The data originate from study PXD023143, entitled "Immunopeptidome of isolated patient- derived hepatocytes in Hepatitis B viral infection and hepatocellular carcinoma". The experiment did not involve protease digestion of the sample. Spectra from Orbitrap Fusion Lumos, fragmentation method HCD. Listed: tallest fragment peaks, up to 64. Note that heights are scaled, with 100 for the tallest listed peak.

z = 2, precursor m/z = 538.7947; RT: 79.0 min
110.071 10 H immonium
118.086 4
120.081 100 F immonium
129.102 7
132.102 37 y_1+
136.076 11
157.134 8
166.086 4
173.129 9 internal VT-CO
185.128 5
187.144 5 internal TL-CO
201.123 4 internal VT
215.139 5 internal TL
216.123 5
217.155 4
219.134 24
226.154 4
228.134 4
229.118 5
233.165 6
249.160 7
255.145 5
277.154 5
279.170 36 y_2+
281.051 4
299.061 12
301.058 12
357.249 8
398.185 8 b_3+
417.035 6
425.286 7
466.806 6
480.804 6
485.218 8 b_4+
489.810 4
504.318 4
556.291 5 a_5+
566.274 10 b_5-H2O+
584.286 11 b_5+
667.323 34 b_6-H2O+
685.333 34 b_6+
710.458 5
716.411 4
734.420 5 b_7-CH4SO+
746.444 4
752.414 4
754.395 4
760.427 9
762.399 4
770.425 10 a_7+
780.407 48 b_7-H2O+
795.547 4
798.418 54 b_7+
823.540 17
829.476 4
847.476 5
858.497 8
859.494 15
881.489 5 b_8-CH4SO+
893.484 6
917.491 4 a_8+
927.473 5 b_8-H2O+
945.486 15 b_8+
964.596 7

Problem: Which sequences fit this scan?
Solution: M[Oxidation]LHSVTLFL (0.98)
Probably mixed in: ALM[Oxidation]ELFPKL/2 at m/z 539.30, with b_2+ 185.128, y_3+ 357.249, y_4+ 504.318, y_6+ 746.444, y_7+ 893.484